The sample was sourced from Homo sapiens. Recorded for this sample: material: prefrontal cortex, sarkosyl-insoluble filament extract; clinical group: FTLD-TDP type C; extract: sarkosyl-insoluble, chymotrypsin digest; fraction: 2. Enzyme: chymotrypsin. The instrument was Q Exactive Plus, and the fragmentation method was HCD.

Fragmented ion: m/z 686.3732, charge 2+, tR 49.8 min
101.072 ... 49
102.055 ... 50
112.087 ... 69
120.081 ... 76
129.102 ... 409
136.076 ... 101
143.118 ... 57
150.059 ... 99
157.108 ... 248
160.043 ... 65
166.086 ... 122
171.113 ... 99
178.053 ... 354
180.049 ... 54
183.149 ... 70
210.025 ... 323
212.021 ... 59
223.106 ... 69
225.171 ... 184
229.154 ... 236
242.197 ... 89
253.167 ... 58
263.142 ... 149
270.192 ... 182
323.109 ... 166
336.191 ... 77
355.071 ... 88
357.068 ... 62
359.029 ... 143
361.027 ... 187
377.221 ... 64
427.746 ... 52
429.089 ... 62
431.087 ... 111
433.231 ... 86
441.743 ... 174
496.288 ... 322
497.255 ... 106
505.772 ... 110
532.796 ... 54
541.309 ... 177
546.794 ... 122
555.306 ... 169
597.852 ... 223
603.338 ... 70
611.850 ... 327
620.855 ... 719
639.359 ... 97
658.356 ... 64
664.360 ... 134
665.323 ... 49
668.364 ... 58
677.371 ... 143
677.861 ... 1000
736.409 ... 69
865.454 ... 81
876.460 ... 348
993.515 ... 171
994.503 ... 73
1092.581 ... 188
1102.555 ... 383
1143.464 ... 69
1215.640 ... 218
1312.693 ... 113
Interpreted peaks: 150.06: y1, 263.14: y2, 876.46: y7, 1102.56: y9, 1215.64: y10, 270.19: b2, 496.29: b4, 377.22: b6²⁺, 441.74: b7²⁺, 505.77: b8²⁺, 555.31: b9²⁺, 611.85: b10²⁺, 253.17: b2-NH3, 736.41: b6-NH3, 865.45: b7-NH3, 433.23: b7-NH3²⁺, 993.52: b8-NH3, 497.26: b8-NH3²⁺, 1092.58: b9-NH3, 546.79: b9-NH3²⁺, 603.34: b10-NH3²⁺, 242.20: a2, 677.37: prec-H2O²⁺, 677.86: prec-NH3²⁺, 101.07: Q immonium, 102.06: E immonium, 112.09: R-NH3 immonium
Peptide candidates:
1. RLPETREQVLM - near certain, 99%
Modifications: none | Calculated monoisotopic mass: 1370.7340 Da | Precursor mass error: -1.6 ppm | Bonds covered: 8 of 10 | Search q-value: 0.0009 | Source protein: Synaptic vesicle glycoprotein 2B (SV2B, Q7L1I2) | Residues: 673-683 | Taxon: Homo sapiens | Order not fixed by the main ion series: P3-E4, T5-R6